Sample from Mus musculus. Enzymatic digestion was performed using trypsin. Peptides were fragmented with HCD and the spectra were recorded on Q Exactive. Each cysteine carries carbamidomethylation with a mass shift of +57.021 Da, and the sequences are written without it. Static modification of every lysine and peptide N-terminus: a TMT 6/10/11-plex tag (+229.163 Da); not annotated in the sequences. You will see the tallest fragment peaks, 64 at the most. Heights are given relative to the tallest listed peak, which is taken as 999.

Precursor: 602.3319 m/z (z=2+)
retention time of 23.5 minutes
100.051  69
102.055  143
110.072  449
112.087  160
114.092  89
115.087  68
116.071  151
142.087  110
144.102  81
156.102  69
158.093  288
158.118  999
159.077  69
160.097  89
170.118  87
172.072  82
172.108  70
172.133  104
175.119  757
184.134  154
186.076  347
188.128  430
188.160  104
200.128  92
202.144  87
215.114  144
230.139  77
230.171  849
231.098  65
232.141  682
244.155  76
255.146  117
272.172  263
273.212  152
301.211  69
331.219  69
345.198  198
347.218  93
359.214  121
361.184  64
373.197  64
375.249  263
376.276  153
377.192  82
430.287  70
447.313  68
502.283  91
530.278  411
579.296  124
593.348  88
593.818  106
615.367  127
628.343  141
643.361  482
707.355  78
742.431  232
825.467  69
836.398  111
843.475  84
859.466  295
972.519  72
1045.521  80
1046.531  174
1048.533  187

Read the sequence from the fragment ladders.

The neutral mass is 1202.649 Da for the 2+ precursor at m/z 602.3319.

We read the y series from the C-terminus, starting from water plus a proton (19.018):
y1 175.119: +156.101 = R
y2 232.141: +57.022 = G
y3 361.184: +129.043 = E
y(n) 859.466: +498.282 = an unread stretch
Spacing between the final y ion and MH+: 344.19 = D with the terminal +229.16

Take a proton (1.007) as the start and read the b series from the N-terminus:
b1 345.198: +344.191 = D with the terminal +229.16
b3 530.278: +185.080 = a gap that could be A + N, or G + Q
b4 643.361: +113.083 = L/I
b5 742.431: +99.070 = V
b6 843.475: +101.044 = T
b7 972.519: +129.044 = E
Between the last b ion and the whole peptide (MH+ - H2O): 213.13 = a gap that could be G + R, or N + V

Partial sequence: D[gap 185.080]LVTEGR. I and L are not distinguished.

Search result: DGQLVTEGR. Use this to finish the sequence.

185.080: GQ, 185.080 by calculation
The whole peptide comes to 1202.646 Da, against 1202.649 measured.

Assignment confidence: secure, 99%
Annotation:
imm. E: 102.055
imm. R-NH3: 112.087
y1-NH3: 158.093
y1: 175.119
y2-NH3: 215.114
tag ion: 230.171
y2: 232.141
b1: 345.198
y3: 361.184
a3: 502.283
b3: 530.278
prec-NH3++: 593.818
a4: 615.367
b4: 643.361
b5: 742.431
b6-H2O: 825.467
b6: 843.475
y8: 859.466
b7: 972.519